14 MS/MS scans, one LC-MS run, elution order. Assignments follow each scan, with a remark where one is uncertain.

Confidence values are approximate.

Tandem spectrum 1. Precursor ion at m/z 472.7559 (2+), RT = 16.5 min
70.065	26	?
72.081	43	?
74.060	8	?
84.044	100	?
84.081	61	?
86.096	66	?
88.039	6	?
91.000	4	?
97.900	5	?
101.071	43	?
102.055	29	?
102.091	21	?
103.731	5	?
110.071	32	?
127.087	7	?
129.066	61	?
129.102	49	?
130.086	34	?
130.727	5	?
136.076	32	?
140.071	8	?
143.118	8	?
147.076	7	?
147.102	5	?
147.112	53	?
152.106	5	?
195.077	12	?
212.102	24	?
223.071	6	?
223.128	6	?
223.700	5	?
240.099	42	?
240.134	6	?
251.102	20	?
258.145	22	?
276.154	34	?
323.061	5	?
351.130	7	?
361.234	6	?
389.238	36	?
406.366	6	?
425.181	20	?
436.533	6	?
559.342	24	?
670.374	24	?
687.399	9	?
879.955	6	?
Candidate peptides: unidentified

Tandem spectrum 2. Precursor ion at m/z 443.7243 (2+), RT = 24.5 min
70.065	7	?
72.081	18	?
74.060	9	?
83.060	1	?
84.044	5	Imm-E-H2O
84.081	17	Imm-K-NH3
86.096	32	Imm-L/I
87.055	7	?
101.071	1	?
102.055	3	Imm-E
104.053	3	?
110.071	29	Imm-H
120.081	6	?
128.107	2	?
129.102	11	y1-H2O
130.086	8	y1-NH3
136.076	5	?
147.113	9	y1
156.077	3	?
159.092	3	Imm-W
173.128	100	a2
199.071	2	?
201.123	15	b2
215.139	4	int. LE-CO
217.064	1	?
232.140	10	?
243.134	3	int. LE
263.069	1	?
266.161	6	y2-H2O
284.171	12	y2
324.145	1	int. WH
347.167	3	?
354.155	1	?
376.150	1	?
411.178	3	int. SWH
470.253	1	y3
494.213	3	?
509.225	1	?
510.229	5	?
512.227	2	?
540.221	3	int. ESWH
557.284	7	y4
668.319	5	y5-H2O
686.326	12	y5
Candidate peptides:
1. SLESWHK [confident, 99%]
Precursor error: -0.5 ppm
Order not shown by the fragments: S1-L2

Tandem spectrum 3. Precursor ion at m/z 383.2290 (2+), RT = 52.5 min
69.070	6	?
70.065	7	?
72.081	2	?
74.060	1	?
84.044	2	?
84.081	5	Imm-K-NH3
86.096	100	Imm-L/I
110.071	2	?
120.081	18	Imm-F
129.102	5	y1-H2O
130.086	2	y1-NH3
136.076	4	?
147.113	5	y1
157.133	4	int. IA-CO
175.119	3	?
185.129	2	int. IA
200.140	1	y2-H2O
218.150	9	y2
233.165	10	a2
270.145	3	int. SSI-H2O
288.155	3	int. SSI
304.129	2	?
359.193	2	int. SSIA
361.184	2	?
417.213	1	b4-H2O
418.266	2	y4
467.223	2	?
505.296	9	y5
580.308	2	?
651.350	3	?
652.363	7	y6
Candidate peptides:
1. IFSSIAK [fairly confident, 90%]
Precursor error: +0.3 ppm
Order not shown by the fragments: S4-I5

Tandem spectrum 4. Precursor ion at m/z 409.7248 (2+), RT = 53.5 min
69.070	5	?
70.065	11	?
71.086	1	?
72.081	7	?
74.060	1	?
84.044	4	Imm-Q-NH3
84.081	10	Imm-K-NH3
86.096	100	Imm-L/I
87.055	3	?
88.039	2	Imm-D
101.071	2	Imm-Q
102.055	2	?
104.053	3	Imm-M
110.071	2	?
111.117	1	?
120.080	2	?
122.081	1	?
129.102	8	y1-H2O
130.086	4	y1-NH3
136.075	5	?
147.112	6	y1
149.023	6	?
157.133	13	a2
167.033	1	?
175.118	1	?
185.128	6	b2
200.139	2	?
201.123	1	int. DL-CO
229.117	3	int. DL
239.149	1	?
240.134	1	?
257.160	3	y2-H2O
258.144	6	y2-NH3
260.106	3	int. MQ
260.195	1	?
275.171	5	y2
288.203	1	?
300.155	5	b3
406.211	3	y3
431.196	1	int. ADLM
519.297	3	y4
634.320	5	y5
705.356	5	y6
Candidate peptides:
1. IADLMQK [confident, 98%]
Precursor error: -2.1 ppm
Order not shown by the fragments: none

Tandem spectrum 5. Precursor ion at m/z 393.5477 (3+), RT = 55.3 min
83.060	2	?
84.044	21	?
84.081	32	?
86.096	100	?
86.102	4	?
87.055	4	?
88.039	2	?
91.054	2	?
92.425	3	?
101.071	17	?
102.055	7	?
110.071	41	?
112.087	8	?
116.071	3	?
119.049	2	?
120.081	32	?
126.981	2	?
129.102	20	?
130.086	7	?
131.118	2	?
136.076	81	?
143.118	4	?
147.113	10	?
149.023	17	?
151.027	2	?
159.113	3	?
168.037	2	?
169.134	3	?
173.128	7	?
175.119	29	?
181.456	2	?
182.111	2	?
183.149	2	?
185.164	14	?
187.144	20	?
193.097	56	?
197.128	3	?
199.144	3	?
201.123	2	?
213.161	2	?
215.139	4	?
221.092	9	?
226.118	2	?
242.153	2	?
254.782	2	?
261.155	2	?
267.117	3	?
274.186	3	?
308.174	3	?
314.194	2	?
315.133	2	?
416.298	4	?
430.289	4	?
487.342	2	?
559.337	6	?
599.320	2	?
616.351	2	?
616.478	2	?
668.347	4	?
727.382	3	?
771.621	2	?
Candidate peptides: no confident match

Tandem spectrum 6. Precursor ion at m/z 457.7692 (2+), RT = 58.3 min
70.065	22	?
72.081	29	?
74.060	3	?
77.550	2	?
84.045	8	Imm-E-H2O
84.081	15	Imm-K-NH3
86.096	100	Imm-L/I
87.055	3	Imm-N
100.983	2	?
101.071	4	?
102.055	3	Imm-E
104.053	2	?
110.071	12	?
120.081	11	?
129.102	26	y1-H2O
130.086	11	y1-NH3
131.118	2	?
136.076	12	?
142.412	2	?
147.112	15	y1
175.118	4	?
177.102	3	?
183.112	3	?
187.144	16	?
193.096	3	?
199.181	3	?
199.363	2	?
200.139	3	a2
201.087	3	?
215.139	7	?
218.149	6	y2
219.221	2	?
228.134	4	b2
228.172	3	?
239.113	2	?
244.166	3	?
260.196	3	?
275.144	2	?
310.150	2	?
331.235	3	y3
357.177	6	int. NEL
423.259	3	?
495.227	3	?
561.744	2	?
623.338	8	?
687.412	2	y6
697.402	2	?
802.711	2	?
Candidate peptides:
1. LNNELLAK [tentative, 50%]
2. LNEINAIK [doubtful, 5%]
Another sequence also explains some of the peaks.

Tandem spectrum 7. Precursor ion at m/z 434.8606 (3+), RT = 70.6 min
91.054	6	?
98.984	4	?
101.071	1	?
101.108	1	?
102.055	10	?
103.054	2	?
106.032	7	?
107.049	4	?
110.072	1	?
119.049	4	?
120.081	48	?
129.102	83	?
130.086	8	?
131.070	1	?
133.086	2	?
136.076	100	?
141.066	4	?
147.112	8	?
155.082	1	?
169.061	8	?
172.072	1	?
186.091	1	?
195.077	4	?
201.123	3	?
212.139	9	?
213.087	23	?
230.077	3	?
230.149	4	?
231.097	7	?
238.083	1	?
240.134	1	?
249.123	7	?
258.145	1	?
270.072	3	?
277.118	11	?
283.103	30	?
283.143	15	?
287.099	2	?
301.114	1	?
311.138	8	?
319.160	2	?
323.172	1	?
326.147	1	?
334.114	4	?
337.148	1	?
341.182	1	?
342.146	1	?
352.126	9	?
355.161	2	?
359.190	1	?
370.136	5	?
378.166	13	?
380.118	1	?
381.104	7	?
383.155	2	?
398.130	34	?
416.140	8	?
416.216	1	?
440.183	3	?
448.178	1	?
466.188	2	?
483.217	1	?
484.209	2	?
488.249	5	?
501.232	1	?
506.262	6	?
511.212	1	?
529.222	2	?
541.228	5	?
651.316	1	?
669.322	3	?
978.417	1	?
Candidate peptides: unidentified

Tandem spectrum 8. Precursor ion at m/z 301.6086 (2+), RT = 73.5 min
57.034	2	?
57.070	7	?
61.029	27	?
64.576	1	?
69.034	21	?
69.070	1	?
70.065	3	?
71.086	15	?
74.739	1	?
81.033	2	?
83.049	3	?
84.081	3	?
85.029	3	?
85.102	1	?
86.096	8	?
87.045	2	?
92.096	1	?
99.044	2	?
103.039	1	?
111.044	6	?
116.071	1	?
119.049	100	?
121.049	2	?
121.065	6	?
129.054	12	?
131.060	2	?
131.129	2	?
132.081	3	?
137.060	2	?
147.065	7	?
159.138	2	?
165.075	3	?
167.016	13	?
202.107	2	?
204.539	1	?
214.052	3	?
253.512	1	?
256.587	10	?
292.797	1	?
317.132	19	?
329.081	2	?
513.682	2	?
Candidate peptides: not identified

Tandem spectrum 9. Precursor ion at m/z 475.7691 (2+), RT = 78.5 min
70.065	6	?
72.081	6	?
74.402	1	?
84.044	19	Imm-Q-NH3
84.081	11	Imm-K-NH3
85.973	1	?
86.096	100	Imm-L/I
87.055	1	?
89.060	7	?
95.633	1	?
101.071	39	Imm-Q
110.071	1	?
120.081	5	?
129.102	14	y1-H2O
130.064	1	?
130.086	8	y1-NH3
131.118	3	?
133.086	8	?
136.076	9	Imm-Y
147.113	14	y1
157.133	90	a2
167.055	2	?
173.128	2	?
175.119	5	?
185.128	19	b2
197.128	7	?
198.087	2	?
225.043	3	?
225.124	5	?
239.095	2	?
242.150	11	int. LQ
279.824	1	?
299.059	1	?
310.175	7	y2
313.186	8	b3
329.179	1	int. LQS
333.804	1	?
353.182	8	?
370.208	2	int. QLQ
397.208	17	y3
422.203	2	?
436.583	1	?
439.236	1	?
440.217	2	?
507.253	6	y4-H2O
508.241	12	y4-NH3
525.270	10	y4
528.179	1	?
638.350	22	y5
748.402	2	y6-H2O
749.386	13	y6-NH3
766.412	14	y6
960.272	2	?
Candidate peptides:
1. ALQLQSYK [confident, 99%]
Precursor error: +0.4 ppm
Order not shown by the fragments: A1-L2

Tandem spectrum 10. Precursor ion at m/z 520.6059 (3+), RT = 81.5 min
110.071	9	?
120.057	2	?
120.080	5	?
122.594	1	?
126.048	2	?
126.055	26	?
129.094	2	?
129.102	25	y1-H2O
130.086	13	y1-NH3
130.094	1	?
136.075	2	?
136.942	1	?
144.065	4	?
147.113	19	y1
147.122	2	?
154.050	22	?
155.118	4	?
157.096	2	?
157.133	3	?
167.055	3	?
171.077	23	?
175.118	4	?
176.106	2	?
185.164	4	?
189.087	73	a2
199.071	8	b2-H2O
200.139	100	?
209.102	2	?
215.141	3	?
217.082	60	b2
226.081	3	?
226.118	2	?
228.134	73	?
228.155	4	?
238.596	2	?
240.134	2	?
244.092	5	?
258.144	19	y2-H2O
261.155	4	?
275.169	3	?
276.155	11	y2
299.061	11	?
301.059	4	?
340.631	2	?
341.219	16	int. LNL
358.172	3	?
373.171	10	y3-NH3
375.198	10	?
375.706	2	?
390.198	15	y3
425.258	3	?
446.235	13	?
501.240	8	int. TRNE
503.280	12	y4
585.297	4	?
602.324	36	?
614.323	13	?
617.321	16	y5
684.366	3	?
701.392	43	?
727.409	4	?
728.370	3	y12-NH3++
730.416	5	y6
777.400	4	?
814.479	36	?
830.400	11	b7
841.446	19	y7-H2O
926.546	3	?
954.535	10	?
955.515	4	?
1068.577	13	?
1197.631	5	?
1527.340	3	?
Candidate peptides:
1. SEITRNELNLNEK [confident, 99%]
Precursor error: +0.5 ppm
Order not shown by the fragments: S1-E2, I3-E7

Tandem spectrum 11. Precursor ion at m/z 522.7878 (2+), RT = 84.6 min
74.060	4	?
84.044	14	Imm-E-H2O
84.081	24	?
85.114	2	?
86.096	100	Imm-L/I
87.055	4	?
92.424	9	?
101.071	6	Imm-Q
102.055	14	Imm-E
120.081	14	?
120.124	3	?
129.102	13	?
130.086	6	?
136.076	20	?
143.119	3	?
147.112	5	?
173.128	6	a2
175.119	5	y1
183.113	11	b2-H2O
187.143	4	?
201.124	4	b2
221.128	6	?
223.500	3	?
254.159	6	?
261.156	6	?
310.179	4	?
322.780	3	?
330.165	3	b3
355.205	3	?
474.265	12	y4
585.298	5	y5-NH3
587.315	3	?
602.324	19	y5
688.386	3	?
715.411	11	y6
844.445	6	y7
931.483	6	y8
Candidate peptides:
1. LSEIQGIER [confident, 99%]
Precursor error: -0.1 ppm
Order not shown by the fragments: G6-E8

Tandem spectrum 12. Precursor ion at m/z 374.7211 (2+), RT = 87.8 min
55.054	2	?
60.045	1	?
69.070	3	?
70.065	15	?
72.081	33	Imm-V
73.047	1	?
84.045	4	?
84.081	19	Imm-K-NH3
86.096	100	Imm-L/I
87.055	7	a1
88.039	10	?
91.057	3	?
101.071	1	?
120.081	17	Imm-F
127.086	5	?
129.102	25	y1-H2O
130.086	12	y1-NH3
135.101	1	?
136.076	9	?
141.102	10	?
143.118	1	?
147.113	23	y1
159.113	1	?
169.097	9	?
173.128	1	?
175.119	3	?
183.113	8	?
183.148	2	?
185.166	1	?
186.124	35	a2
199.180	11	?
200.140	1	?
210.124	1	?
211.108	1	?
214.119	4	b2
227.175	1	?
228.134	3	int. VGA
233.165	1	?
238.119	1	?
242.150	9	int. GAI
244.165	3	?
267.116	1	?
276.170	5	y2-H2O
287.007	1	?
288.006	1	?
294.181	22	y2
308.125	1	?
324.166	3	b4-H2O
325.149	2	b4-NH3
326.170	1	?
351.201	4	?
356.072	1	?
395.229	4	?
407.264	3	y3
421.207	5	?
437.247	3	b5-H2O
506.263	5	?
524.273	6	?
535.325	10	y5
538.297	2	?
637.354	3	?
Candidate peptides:
1. NVGAIFK [doubtful, 35%]

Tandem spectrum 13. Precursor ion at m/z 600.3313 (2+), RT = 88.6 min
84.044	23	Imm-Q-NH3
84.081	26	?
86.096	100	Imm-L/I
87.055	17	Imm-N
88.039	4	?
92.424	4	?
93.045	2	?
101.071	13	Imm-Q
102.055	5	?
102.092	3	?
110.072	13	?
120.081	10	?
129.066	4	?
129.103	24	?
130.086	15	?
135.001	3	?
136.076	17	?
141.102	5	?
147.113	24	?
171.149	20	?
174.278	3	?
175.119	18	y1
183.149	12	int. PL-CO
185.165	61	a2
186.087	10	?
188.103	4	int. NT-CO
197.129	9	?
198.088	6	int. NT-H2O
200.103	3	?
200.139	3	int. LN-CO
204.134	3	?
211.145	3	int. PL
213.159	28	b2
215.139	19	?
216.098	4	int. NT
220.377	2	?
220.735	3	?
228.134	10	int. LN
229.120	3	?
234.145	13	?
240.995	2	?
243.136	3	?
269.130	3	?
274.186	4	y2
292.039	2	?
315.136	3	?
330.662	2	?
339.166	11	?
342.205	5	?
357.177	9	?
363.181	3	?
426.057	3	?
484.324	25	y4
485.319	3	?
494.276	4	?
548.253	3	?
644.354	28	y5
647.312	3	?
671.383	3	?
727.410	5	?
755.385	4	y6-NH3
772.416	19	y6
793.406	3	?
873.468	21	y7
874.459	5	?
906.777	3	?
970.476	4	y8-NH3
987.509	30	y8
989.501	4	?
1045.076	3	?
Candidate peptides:
1. VLNTQC[Carbamidomethyl]PLVR [confident, 98%]
Precursor error: -1.0 ppm
Order not shown by the fragments: V1-L2, P7-L8

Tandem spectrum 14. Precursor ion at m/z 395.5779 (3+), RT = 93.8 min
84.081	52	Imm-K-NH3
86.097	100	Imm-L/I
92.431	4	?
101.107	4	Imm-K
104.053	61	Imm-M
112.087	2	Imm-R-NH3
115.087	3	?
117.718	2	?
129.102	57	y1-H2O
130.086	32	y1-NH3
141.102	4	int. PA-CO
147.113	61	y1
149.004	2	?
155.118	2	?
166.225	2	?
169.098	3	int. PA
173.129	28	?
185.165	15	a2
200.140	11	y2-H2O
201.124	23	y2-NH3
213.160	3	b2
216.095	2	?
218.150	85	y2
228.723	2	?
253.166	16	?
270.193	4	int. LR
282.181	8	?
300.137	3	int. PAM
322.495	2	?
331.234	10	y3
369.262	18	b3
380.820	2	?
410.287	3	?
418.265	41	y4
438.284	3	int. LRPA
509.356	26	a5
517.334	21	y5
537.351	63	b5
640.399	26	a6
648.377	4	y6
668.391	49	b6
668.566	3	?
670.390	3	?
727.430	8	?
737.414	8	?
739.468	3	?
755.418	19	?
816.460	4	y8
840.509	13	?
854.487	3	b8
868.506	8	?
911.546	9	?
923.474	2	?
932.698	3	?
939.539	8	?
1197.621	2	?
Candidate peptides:
1. VLRPAMVSIAK [confident, 99%]
Precursor error: +0.6 ppm
Order not shown by the fragments: V1-L2, P4-A5

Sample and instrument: Sample conditions: organism: Helicobacter pylori. enzyme=trypsin.